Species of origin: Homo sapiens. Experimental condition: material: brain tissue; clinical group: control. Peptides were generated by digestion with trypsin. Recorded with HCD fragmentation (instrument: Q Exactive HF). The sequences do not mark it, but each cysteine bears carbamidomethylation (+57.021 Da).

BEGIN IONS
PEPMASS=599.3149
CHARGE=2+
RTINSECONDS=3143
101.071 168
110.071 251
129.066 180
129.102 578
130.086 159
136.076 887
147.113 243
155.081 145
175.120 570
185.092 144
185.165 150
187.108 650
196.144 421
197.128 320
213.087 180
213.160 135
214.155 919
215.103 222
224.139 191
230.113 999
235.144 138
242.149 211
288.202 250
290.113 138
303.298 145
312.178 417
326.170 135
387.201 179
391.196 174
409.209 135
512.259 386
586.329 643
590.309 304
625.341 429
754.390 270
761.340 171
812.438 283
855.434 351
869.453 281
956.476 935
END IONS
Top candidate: QITTELAEHR
How sure: 99%
Monoisotopic mass: 1196.6149 Da; Intensity explained: 41%; Cleavages seen: 7 of 9; Organism: Homo sapiens; Residues whose order the peaks leave open: Q1-I2, A7-E8
Ion assignments:
101.071  a1
110.071  imm(H)
175.120  y1
214.155  a2
224.139  b2-H2O
242.149  b2
312.178  y2
326.170  b3-NH3
512.259  y4
590.309  precursor-H2O^2
625.341  y5
754.390  y6
855.434  y7
956.476  y8